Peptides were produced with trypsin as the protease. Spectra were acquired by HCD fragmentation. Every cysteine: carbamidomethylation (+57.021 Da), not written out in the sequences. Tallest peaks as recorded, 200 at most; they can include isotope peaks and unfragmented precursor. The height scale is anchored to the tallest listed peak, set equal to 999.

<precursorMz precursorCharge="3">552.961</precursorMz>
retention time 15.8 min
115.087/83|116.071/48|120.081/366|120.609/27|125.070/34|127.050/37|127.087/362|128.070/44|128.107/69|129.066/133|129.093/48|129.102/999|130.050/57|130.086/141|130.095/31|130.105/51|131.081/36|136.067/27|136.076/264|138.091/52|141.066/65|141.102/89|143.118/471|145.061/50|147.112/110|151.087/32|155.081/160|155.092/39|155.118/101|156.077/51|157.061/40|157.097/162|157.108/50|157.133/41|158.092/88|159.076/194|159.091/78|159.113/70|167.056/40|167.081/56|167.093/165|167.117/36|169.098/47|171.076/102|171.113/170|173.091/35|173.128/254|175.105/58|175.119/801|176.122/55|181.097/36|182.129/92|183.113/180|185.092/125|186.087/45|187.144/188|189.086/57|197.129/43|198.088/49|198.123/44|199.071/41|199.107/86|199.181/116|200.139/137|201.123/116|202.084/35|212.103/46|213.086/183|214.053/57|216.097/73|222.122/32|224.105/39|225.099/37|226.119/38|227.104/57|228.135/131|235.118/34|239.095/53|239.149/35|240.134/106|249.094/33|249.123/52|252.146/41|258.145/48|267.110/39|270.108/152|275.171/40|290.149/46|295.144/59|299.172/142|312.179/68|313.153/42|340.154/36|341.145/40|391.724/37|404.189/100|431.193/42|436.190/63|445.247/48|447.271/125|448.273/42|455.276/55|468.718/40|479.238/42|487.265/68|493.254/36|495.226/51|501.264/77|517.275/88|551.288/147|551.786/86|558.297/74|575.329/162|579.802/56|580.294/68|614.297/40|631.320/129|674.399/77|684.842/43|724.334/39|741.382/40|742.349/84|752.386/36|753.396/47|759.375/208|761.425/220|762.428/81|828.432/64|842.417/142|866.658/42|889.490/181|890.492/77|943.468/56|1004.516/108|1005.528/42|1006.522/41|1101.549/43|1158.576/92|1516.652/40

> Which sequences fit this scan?
AVQVTGPDGASVQGSKR
Certainty: 0.99
Runners-up: nothing close

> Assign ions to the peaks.
143.118: a2
157.108: y1-H2O
158.092: y1-NH3
171.113: b2
175.119: y1
176.122: y1 M+1
198.088: internal GAS-H2O
216.097: internal GAS
240.134: internal VTG-H2O
258.145: internal VTG
270.108: internal GPD
299.172: b3
341.145: internal PDGA
445.247: y9++
447.271: y4
448.273: y4 M+1
551.288: y11++
551.786: y11++ M+1
558.297: y5-NH3
575.329: y5
579.802: y12++
674.399: y6
761.425: y7
762.428: y7 M+1
889.490: y9
890.492: y9 M+1
1004.516: y10
1005.528: y10 M+1
1006.522: y10 M+2
1101.549: y11
1158.576: y12

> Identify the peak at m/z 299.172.
m/z 299.172 is labelled b3, which refers to the first 3 residues (AVQ), charge 1+.

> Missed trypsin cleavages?
After K16; 1 in total.